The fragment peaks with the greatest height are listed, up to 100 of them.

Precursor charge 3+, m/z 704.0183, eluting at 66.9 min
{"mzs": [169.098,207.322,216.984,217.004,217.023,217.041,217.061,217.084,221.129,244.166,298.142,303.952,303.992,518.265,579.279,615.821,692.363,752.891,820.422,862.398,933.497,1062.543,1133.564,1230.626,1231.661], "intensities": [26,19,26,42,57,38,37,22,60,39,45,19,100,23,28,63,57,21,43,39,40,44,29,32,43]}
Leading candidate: TFQTSVSEPAELQLM(ox)STPK
Confidence in the match: 0.90
Mods: oxidation on M15
Elemental formula: C91H148N22O33S
Precursor error: +1.5 ppm
Share of listed intensity explained: 47%
Cleavages seen: 7 of 18
Source protein: L-threonine ammonia-lyase (LOC100331665, A0AC58H3C9)
Location: 225-243
Observed mass: 2109.033 Da
Fragment assignments:
y2	244.17
y5	579.28
y6	692.36
y7	820.42
y8	933.50
y9	1062.54
y11	1230.63
y11^2+	615.82
b8-H2O	862.40
a2	221.13
internal PA	169.10

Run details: The sample derives from Danio rerio. Sample conditions: material: photoreceptor outer segments (retina); genotype: wild type sibling; time: adult, 5 months; extract: sucrose gradient enriched outer segments. Digestion enzyme: trypsin. Mass spectrometer Q Exactive HF, fragmentation HCD.